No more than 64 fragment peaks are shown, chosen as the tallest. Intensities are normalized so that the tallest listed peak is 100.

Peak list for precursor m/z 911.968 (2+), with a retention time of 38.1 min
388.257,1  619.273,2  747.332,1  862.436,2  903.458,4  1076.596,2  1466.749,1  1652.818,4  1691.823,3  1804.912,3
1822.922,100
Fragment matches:
1822.922	precursor
1652.818	y15
903.458	precursor-NH3²⁺
1691.823	b16
862.436	y16²⁺
619.273	b6
1076.596	y10
747.332	b7
1466.749	y13
388.257	y3
Rank 1: VAGEFDQGSSSEKIQKL - 0.90
Chemical formula: C78H127N21O29
Calculated mass: 1821.9109 Da
Protein match: Chymotrypsinogen A (P00766)
Cleavage: one end was not made by the enzyme

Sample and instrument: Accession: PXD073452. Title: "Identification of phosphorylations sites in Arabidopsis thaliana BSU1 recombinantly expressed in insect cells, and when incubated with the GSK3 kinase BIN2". Material from Arabidopsis thaliana was analysed. The proteins had been digested by chymotrypsin.